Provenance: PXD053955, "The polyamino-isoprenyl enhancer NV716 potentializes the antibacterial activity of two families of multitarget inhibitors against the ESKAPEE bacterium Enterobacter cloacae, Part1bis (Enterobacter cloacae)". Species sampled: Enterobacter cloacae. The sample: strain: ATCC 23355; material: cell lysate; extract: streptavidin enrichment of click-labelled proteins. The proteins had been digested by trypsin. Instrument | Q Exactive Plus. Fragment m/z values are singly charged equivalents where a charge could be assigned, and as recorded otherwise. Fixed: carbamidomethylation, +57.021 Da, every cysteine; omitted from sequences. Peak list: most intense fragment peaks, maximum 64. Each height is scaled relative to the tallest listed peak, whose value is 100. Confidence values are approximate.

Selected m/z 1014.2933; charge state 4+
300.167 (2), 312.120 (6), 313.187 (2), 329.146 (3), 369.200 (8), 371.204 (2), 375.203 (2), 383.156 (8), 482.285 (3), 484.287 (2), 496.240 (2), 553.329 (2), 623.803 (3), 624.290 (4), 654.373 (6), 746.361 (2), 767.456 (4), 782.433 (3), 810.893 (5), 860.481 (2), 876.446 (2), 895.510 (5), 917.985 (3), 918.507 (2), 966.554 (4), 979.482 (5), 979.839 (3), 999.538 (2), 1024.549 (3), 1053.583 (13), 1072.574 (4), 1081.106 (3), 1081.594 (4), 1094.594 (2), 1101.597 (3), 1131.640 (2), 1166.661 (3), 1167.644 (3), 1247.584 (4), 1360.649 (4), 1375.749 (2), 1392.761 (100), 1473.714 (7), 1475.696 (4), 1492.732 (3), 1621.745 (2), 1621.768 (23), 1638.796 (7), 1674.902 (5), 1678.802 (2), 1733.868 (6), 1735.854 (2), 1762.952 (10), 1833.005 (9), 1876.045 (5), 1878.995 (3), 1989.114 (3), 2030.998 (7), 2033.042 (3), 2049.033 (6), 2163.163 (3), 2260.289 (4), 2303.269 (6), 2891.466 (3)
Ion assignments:
  369.200 y3+ +GHR
  482.285 y4+ +I
  553.329 y5+ +A
  654.373 y6+ +T
  767.456 y7+ +L
  895.510 y8+ +Q
  966.554 y9+ +A
  1053.583 y10+ +S
  1166.661 y11+ +L
  1392.761 y13+ +PE
  782.433 y14++ +K(carb)
  1762.952 y16+ +AQ
  1876.045 y17+ +L
  1989.114 y18+ +I
  2303.269 y21+ +VNT
  329.146 b3+ +QEA
  746.361 b16++
  1638.796 b17+ +F
  876.446 b18++ +I
  1375.749 y13-NH3+
  1674.902 y15-NH3+
  312.120 b3-NH3+
  383.156 b4-NH3+
  496.240 b5-NH3+
  624.290 b7-NH3+
  1247.584 b14-NH3+
  623.803 b14-H2O++
  1360.649 b15-NH3+
  1473.714 b16-H2O+
  1621.768 b17-NH3+
  810.893 b17-H2O++
  1733.868 b18-H2O+
  2049.033 b21-NH3+
  300.167 int QK(carb)
  313.187 int LAQ
  371.204 int AQK(carb)
  375.203 int LNF
  484.287 int LAQK(carb)
Suggested sequence: QEAALGAGAAHSEALNFIVNTILAQK(carb)PELSAQLTAIGHR [40%]
Observed mass: 4053.144 Da